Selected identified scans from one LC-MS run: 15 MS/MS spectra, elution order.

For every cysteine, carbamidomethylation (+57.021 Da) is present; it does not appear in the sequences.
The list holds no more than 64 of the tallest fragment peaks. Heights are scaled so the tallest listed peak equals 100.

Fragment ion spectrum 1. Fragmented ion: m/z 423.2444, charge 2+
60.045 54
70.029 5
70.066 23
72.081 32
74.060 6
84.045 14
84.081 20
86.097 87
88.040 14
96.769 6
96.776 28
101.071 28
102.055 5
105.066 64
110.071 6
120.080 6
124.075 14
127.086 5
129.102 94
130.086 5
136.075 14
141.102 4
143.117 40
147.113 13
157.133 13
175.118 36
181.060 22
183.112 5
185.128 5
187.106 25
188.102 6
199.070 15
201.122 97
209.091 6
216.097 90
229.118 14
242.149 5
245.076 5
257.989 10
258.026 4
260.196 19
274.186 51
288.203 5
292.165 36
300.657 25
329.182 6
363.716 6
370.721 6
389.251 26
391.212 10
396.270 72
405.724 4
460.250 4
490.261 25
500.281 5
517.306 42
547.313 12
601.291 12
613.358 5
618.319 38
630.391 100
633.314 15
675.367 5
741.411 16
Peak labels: y1 = 175.118 | y2 = 288.203 | y3 = 389.251 | y4 = 517.306 | y5 = 630.391 | b2 = 216.097 | b3 = 329.182 | y4-NH3 = 500.281 | y5-NH3 = 613.358 | y6-NH3 = 741.411 | y6-H2O++ = 370.721 | b2-NH3 = 199.070 | a1 = 60.045 | a2 = 188.102 | immonium T = 74.060 | immonium Q-NH3 = 84.045 | immonium L/I = 86.097 | immonium Q = 101.071
Proposed sequence: SQLQTLR 0.95
Monoisotopic mass: 844.4767 Da

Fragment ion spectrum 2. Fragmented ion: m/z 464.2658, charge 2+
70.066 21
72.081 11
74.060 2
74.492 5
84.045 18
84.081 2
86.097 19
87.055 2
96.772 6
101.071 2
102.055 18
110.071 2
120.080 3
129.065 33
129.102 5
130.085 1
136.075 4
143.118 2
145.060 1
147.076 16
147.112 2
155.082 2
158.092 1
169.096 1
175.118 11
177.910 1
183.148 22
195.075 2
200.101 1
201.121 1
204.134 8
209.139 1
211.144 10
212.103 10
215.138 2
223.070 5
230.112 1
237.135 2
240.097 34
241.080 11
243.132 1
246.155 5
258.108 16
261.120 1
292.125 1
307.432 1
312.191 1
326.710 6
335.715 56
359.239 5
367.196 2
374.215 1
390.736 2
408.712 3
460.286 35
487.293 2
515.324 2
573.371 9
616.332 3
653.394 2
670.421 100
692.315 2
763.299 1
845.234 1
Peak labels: y1 = 175.118 | y2 = 246.155 | y3 = 359.239 | y4 = 460.286 | y5 = 573.371 | y6 = 670.421 | y6++ = 335.715 | b2 = 258.108 | y1-NH3 = 158.092 | y6-NH3 = 653.394 | y6-H2O++ = 326.710 | y7-H2O++ = 390.736 | b2-H2O = 240.097 | b2-NH3 = 241.080 | a1 = 102.055 | a2 = 230.112 | int PI-CO = 183.148 | int PI = 211.144 | int IT = 215.138 | int PIT = 312.191 | immonium P = 70.066 | immonium T = 74.060 | immonium E-H2O = 84.045 | immonium L/I = 86.097 | immonium Q = 101.071
Proposed sequence: EQPITLAR 0.99
Monoisotopic mass: 926.5185 Da

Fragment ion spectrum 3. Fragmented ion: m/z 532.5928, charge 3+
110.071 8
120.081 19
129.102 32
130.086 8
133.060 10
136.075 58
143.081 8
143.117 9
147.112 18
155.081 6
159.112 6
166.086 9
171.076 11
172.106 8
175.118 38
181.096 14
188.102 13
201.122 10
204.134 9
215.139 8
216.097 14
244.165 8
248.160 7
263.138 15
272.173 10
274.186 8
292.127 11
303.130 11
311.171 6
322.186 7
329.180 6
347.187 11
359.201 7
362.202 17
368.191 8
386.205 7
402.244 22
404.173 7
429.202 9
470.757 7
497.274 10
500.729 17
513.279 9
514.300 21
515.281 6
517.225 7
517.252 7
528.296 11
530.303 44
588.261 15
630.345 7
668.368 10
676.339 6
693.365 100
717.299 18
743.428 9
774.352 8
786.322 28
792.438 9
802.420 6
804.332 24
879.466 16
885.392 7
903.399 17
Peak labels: y1 = 175.118 | y2 = 274.186 | y3 = 402.244 | y4 = 530.303 | y5 = 693.365 | y5++ = 347.187 | y6 = 792.438 | y7 = 879.466 | b5 = 517.225 | b6 = 588.261 | b7 = 717.299 | b8 = 804.332 | b9 = 903.399 | y4-NH3 = 513.279 | y5-NH3 = 676.339 | b8-H2O = 786.322 | b9-H2O = 885.392 | int VY = 263.138 | int YQ = 292.127 | immonium Y = 136.075
Proposed sequence: KESGDAESVYQQVR 0.99
Monoisotopic mass: 1594.7587 Da

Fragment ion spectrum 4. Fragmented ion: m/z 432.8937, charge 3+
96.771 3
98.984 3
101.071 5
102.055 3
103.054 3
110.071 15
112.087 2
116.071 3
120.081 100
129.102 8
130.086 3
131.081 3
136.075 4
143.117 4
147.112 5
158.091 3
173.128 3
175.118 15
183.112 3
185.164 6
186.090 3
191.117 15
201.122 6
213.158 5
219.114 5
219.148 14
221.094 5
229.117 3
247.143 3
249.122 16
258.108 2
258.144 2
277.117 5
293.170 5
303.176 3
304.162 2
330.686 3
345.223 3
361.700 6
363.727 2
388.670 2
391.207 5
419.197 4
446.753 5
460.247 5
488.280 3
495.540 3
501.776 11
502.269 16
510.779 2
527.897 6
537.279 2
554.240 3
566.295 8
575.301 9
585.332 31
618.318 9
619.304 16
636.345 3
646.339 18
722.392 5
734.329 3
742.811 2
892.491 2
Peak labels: y1 = 175.118 | y2 = 304.162 | y4 = 488.280 | y5 = 585.332 | y5++ = 293.170 | y6 = 722.392 | y6++ = 361.700 | y8 = 892.491 | y8++ = 446.753 | y9++ = 510.779 | y10++ = 575.301 | b2 = 277.117 | y1-NH3 = 158.091 | y9-H2O++ = 501.776 | y9-NH3++ = 502.269 | y10-H2O++ = 566.295 | a2 = 249.122 | int EQ = 258.108 | immonium Q = 101.071 | immonium E = 102.055 | immonium H = 110.071 | immonium R-NH3 = 112.087 | immonium F = 120.081
Proposed sequence: FEQGLHPAIER 0.99
Monoisotopic mass: 1295.6622 Da

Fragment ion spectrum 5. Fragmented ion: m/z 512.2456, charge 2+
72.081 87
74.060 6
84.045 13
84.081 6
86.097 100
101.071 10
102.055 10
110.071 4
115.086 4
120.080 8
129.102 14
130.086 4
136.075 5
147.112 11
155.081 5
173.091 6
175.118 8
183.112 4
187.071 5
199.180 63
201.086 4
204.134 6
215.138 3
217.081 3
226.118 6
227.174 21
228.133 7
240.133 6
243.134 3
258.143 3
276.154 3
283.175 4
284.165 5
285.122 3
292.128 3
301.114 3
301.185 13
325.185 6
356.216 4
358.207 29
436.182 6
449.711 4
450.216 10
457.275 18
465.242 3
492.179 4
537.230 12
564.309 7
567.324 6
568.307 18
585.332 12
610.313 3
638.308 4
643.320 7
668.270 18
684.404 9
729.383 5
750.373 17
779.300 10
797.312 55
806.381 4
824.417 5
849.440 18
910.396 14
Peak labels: y1 = 147.112 | y2 = 276.154 | y3 = 436.182 | y4 = 537.230 | y5 = 668.270 | y6 = 797.312 | y7 = 910.396 | b2 = 227.174 | b3 = 356.216 | y1-H2O = 129.102 | y1-NH3 = 130.086 | y2-H2O = 258.143 | y6-H2O = 779.300 | a2 = 199.180 | int LE-CO = 215.138 | int LE = 243.134 | immonium T = 74.060 | immonium E-H2O = 84.045 | immonium K-NH3 = 84.081 | immonium L/I = 86.097 | immonium E = 102.055
Proposed sequence: LLEMTCEK 0.99
Monoisotopic mass: 1022.4777 Da

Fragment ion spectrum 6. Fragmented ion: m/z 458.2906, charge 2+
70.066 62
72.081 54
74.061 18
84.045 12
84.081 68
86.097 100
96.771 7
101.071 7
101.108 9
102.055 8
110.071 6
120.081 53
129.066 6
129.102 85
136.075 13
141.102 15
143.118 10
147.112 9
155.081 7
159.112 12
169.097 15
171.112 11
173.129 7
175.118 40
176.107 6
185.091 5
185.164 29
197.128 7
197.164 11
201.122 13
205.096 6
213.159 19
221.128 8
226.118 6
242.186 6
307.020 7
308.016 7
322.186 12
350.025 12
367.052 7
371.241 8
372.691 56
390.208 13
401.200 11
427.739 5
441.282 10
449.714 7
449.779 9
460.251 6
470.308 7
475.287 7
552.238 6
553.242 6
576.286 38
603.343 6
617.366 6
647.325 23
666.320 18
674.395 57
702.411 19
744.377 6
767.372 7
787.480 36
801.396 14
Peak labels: y1 = 175.118 | y3 = 371.241 | y4 = 470.308 | y5 = 617.366 | y6 = 674.395 | y7 = 787.480 | b2 = 242.186 | a1 = 101.108 | precursor-NH3++ = 449.779 | immonium P = 70.066 | immonium V = 72.081 | immonium K-NH3 = 84.081 | immonium L/I = 86.097 | immonium F = 120.081
Proposed sequence: KLGFVPVR 0.95
Monoisotopic mass: 914.5702 Da

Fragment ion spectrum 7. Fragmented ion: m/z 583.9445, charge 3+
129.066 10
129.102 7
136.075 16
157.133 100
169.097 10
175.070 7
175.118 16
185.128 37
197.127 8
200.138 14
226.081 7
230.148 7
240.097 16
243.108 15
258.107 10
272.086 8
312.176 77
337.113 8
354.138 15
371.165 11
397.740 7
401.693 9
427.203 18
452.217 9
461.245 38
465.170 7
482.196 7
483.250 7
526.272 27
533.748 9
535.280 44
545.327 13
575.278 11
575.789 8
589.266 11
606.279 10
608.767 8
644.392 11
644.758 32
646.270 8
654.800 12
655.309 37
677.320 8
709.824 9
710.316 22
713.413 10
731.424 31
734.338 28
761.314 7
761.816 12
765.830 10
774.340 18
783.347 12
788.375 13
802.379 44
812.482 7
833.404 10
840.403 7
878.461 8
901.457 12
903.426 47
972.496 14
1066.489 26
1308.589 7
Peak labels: y1 = 175.118 | y2 = 312.176 | y3 = 427.203 | y4 = 526.272 | y5 = 655.309 | y6 = 802.379 | y6++ = 401.693 | y7 = 903.426 | y7++ = 452.217 | y8 = 1066.489 | y8++ = 533.748 | y10 = 1308.589 | y10++ = 654.800 | y12++ = 783.347 | b2 = 185.128 | y9-NH3++ = 589.266 | y11-H2O++ = 709.824 | y11-NH3++ = 710.316 | y12-H2O++ = 774.340 | a2 = 157.133 | int EQ-H2O = 240.097 | int QN = 243.108 | int EQ = 258.107 | int QNQ = 371.165 | immonium Y = 136.075
Proposed sequence: ALEQNQYTFEVDHR 0.99
Monoisotopic mass: 1748.8118 Da

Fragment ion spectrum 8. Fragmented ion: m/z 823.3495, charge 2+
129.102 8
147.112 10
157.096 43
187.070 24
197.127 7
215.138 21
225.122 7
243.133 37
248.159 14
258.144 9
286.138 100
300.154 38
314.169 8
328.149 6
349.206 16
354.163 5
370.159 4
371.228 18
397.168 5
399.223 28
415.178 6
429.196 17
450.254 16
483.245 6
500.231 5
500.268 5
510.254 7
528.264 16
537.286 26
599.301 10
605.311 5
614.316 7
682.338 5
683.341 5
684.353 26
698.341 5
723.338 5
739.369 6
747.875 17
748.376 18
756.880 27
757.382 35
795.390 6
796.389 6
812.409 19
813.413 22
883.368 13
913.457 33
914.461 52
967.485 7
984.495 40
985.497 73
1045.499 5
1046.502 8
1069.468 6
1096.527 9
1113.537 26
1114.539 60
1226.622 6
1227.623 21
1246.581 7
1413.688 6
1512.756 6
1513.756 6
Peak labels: y6 = 723.338 | y7 = 883.368 | y9 = 1069.468 | b2 = 243.133 | b2-H2O = 225.122 | a2 = 215.138
Proposed sequence: EISSCSVCSDFQAR 0.90
Monoisotopic mass: 1644.6872 Da

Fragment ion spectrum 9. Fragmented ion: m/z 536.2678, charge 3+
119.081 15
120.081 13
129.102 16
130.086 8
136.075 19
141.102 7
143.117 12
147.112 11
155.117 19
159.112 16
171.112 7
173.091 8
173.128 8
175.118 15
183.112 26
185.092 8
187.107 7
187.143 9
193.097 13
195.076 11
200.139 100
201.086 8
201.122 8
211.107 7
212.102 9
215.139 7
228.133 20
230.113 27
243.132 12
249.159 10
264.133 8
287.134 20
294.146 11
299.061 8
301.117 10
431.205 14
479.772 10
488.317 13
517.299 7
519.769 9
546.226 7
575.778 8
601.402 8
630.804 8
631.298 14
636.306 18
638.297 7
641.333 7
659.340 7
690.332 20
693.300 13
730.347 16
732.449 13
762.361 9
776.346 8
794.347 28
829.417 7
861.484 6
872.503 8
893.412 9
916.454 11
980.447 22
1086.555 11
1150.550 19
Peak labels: y1 = 147.112 | y2 = 294.146 | y3 = 431.205 | y4 = 546.226 | y5 = 693.300 | y6 = 794.347 | y7 = 893.412 | y8 = 980.447 | y10 = 1150.550 | y10++ = 575.778 | y12++ = 690.332 | b2 = 228.133 | y1-H2O = 129.102 | y1-NH3 = 130.086 | y6-CH4SO = 730.347 | y7-CH4SO = 829.417 | y8-CH4SO = 916.454 | y10-CH4SO = 1086.555 | y11-H2O++ = 630.804 | y11-NH3++ = 631.298 | b2-NH3 = 211.107 | a2 = 200.139 | int GL-CO = 143.117 | int SV-CO = 159.112 | int GL = 171.112 | int LS-CO = 173.128 | int LS-H2O = 183.112 | int SV = 187.107 | int LT-CO = 187.143 | int LS = 201.122 | int TQ-H2O = 212.102 | int LT = 215.139 | int TQ = 230.113 | int TQG = 287.134 | immonium F = 120.081
Proposed sequence: NLTQGLSVTFDHM[Oxidation]K 0.99
Monoisotopic mass: 1605.7821 Da

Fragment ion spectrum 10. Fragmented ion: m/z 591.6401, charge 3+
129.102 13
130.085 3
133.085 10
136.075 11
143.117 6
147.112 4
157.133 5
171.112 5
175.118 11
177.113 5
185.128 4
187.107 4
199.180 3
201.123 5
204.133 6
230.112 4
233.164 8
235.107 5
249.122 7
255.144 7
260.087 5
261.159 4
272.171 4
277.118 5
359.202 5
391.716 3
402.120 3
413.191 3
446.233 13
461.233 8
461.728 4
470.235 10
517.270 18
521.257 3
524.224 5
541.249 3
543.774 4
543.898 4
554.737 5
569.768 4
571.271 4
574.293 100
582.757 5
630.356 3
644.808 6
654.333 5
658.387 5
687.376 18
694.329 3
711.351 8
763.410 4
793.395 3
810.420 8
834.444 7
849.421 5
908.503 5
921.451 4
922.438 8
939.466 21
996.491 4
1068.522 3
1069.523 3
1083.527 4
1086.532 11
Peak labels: y1 = 175.118 | y2 = 272.171 | y3 = 359.202 | y4 = 446.233 | y5 = 517.270 | y6 = 574.293 | y7 = 687.376 | y8 = 834.444 | b3 = 413.191 | b4 = 541.249 | b5 = 654.333 | b6 = 711.351 | b7 = 810.420 | b8 = 939.466 | b8++ = 470.235 | b9 = 1086.532 | b9++ = 543.774 | y2-NH3 = 255.144 | b4-NH3 = 524.224 | b6-NH3 = 694.329 | b7-NH3 = 793.395 | b8-H2O = 921.451 | b8-NH3 = 922.438 | b8-H2O++ = 461.233 | b9-H2O = 1068.522 | int IG-CO = 143.117 | int IG = 171.112 | int FL-CO = 233.164 | int EF-CO = 249.122 | int FL = 261.159 | int EF = 277.118 | b9-H2O 13C = 1069.523
Proposed sequence: QFHQIGVEFLGASSPR 0.99
Monoisotopic mass: 1771.9006 Da

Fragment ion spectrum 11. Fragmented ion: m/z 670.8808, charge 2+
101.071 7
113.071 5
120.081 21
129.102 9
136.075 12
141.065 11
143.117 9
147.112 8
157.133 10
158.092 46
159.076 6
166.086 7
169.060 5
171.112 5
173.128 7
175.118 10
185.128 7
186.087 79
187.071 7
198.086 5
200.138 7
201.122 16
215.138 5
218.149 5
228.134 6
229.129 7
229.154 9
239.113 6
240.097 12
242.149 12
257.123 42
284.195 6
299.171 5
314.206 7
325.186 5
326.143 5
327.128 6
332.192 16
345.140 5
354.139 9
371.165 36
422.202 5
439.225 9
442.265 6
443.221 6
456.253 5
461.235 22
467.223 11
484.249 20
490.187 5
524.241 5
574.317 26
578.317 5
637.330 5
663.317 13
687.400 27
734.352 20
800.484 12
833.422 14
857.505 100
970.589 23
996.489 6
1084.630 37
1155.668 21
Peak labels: y1 = 147.112 | y2 = 218.149 | y3 = 332.192 | y4 = 461.235 | y5 = 574.317 | y6 = 687.400 | y7 = 800.484 | y8 = 857.505 | y9 = 970.589 | y10 = 1084.630 | y11 = 1155.668 | b2 = 186.087 | b3 = 257.123 | b4 = 371.165 | b5 = 484.249 | y1-H2O = 129.102 | y2-H2O = 200.138 | y2-NH3 = 201.122 | y4-H2O = 443.221 | b2-NH3 = 169.060 | b3-H2O = 239.113 | b3-NH3 = 240.097 | b4-NH3 = 354.139 | b5-NH3 = 467.223 | b6-NH3 = 524.241 | b7-NH3 = 637.330 | a2 = 158.092 | a3 = 229.129 | a5 = 456.253 | int IG-CO = 143.117 | int IG = 171.112 | int NI = 228.134 | int IGI = 284.195 | int ANI = 299.171
Proposed sequence: NAANIGIIIENAK 0.99
Monoisotopic mass: 1339.7460 Da

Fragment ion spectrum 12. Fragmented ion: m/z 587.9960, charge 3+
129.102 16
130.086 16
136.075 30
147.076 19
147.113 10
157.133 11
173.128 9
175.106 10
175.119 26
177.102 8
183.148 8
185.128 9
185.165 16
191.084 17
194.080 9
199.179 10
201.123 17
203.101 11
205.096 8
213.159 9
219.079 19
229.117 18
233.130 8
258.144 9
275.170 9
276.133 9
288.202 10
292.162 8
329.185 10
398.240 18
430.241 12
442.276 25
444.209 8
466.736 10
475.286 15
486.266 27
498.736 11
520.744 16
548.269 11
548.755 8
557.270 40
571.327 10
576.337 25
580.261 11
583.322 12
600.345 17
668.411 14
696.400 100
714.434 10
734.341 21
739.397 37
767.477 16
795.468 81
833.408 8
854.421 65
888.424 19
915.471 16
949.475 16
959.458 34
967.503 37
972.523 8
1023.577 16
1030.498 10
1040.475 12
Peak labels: y1 = 147.113 | y2 = 275.170 | y4 = 475.286 | y5 = 576.337 | y6 = 739.397 | y7 = 854.421 | y8 = 967.503 | b4 = 486.266 | b5 = 583.322 | b5++ = 292.162 | b6 = 696.400 | b7 = 795.468 | b7++ = 398.240 | b9 = 1023.577 | y1-H2O = 129.102 | y1-NH3 = 130.086 | y2-NH3 = 258.144 | a6 = 668.411 | a7 = 767.477 | int SL-CO = 173.128 | int LV-CO = 185.165 | int SL = 201.123 | int LV = 213.159 | int LD = 229.117 | immonium Y = 136.075
Proposed sequence: SRLEPLVLDYTSLQK 0.99
Monoisotopic mass: 1760.9672 Da

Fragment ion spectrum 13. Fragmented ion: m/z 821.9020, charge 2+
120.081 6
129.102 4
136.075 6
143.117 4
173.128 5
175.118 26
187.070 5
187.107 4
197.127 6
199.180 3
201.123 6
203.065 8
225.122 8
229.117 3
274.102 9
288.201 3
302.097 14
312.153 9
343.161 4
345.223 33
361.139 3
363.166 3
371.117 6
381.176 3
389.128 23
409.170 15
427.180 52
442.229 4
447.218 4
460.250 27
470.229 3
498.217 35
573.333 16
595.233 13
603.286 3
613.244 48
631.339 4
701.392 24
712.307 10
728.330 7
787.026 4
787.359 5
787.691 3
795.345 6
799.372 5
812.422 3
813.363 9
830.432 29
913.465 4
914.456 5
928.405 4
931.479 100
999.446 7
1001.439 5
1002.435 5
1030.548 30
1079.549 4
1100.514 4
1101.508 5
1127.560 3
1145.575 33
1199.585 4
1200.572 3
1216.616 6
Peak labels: y1 = 175.118 | y2 = 288.201 | y3 = 345.223 | y4 = 460.250 | y5 = 573.333 | y6 = 701.392 | y7 = 830.432 | y8 = 931.479 | y9 = 1030.548 | y10 = 1145.575 | y11 = 1216.616 | b2 = 225.122 | b3 = 312.153 | b4 = 427.180 | b5 = 498.217 | b6 = 613.244 | b7 = 712.307 | b8 = 813.363 | y7-H2O = 812.422 | y8-H2O = 913.465 | y8-NH3 = 914.456 | y10-H2O = 1127.560 | y11-NH3 = 1199.585 | b4-H2O = 409.170 | b6-H2O = 595.233 | b8-H2O = 795.345 | a2 = 197.127 | int LS-CO = 173.128 | int DA = 187.070 | int LS = 201.123 | int SD = 203.065 | int ID = 229.117 | int SDA = 274.102 | int DAD = 302.097 | int SDAD = 389.128
Proposed sequence: [Gln->pyro-Glu]-QLSDADVTEQIDGLR 0.99
Monoisotopic mass: 1641.7846 Da

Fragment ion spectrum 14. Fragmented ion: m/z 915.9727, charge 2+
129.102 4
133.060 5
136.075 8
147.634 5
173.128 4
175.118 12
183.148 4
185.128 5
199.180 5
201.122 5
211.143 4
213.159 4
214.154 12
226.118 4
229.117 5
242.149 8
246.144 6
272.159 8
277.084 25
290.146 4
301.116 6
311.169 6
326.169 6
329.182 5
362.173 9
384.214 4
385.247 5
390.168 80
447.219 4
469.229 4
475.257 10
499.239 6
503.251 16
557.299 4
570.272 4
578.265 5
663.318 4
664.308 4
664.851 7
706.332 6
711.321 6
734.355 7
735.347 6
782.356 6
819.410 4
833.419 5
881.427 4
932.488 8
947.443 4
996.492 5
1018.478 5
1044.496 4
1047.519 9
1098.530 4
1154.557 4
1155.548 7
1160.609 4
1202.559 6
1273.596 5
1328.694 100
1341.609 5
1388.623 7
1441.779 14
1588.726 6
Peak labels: y1 = 175.118 | y5 = 578.265 | y6 = 706.332 | y7 = 819.410 | y8 = 932.488 | y9 = 1047.519 | y10 = 1160.609 | y12 = 1328.694 | y12++ = 664.851 | y13 = 1441.779 | b2 = 277.084 | b3 = 390.168 | b4 = 503.251 | b3-CH4SO = 326.169 | a3 = 362.173 | a4 = 475.257 | int IP-CO = 183.148 | int AI = 185.128 | int ID-CO = 201.122 | int IP = 211.143 | int LQ-CO = 214.154 | int ID = 229.117 | int LQ = 242.149
Proposed sequence: M[Oxidation]EIIPAIDLLQGSCVR 0.99
Monoisotopic mass: 1829.9379 Da

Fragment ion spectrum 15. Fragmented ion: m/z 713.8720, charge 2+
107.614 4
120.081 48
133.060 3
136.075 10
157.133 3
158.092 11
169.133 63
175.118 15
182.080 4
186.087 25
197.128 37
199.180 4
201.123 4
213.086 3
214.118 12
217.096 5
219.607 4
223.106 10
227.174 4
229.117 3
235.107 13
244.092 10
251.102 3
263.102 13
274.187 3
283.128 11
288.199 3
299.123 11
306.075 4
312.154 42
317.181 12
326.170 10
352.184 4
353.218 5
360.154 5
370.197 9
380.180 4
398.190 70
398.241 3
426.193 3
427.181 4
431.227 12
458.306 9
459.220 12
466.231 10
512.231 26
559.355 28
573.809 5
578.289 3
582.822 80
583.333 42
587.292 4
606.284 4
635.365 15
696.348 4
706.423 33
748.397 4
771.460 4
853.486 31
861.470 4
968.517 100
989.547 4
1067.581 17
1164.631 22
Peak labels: y1 = 175.118 | y2 = 274.187 | y4 = 458.306 | y5 = 559.355 | y6 = 706.423 | y7 = 853.486 | y8 = 968.517 | y9 = 1067.581 | y10 = 1164.631 | y10++ = 582.822 | b2 = 263.102 | b3 = 360.154 | b4 = 459.220 | y1-NH3 = 158.092 | a2 = 235.107 | a4 = 431.227 | int PV-CO = 169.133 | int PV = 197.128 | int DP = 213.086 | int DPV = 312.154 | int DPVD = 427.181 | immonium F = 120.081
Proposed sequence: FDPVDFFTALVR 0.99
Monoisotopic mass: 1425.7293 Da

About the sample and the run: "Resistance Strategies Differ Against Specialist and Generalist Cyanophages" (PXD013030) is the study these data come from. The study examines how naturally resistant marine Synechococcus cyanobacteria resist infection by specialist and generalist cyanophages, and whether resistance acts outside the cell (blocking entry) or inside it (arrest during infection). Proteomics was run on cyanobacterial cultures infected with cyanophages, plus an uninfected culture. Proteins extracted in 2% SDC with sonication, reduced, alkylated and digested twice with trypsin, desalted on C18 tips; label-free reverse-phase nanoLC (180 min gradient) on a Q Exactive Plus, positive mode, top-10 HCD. Sample details: organism: Synechococcus; treatment: cyanophage infection. Proteolysis was carried out with trypsin. The fragments were produced by HCD.